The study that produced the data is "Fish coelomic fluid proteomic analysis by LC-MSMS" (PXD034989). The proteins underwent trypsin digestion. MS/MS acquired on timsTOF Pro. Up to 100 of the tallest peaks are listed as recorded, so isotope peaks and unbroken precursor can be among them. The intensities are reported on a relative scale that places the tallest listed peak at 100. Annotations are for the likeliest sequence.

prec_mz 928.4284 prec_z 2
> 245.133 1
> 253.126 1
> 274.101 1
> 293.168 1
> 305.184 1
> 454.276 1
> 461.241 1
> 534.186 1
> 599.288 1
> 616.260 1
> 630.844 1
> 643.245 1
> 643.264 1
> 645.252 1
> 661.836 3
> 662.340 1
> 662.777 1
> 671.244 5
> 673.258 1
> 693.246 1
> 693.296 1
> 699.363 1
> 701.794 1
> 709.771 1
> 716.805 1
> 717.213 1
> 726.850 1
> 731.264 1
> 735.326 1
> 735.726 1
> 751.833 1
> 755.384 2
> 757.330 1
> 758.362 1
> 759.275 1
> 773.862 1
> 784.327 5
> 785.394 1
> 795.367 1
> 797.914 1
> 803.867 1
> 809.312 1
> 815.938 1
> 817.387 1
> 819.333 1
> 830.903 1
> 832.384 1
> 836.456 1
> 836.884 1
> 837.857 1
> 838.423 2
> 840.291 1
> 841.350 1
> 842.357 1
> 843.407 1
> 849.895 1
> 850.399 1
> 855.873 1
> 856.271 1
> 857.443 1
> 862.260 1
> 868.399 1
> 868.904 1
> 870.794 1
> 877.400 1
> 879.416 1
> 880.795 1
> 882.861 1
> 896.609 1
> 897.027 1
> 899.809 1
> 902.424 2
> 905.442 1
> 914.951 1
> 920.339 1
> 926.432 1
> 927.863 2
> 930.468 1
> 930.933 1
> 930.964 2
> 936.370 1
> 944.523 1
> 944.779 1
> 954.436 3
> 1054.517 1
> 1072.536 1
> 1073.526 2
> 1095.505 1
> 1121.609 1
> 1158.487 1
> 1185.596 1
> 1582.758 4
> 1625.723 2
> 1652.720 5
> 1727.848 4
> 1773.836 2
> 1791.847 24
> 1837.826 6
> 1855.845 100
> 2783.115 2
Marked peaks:
454.28,y4
755.38,y7
902.42,y8
1072.54,y10
1185.60,y11
661.84,y12 2+
1582.76,y14
274.10,b3
534.19,b5
671.24,b6
784.33,b7
841.35,b8
954.44,b9
1158.49,b11
701.79,b13 2+
1652.72,b15
838.42,y8-CH4SO
1121.61,y11-CH4SO
643.25,a6
926.43,a9
1855.85,prec
662.34,y12 2+ M+1
842.36,b8 M+1
Top hit: SADMEHLGIM(ox)GPM(ox)IHGK (confident, 99%)
Mods: oxidation on M10 and oxidation on M13
Error: -0.2 ppm
Matched intensity: 62%
Bonds covered: 10 of 16
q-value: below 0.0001
Neutral mass: 1854.842 Da
Residues whose order the peaks leave open: S1-D3, M4-E5, P12-M13, I14-H15, G16-K17